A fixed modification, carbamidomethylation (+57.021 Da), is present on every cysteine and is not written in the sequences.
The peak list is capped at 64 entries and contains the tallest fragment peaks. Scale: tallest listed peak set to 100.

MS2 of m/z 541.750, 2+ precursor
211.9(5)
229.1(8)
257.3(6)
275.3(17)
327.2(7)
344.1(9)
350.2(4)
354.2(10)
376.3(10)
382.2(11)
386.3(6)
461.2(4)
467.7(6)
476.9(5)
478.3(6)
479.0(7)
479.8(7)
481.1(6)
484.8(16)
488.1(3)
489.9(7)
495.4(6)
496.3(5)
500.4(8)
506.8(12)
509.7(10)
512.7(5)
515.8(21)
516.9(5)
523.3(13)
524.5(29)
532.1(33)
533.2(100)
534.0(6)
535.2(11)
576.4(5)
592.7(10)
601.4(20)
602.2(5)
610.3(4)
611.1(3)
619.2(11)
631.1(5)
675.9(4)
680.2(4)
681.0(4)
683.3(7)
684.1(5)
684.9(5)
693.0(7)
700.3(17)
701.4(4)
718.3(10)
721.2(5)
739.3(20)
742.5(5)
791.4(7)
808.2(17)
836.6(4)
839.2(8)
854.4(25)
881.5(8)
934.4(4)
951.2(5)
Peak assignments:
275.3  y2 +KK
739.3  y5 +YWD
854.4  y6 +D
484.8  y7++ +N
229.1  b2 +NN
344.1  b3 +D
808.2  b6 +YWD
211.9  b2-NH3
327.2  b3-NH3
Peptide call: NNDYWDKK
Certainty: near certain, 99%
PTMs: none; Calculated monoisotopic mass: 1081.4829 Da; Taxon: Lactiplantibacillus plantarum; Observed mass: 1081.485 Da; Order not shown by the fragments: Y4-D6

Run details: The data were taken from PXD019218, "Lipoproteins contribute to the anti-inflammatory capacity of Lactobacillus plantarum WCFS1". The sample comes from Lactiplantibacillus plantarum WCFS1. Sample conditions: strain: WCFS1; material: culture supernatant proteins; medium: chemically defined medium; extract: TCA precipitation, SDS-PAGE gel slices; genotype: lgt deletion mutant; fraction: gel slice 5. The protease used was trypsin. The instrument in this experiment was LTQ Orbitrap; ions were fragmented by CID. Expect fragment mass errors of up to 0.5 m/z.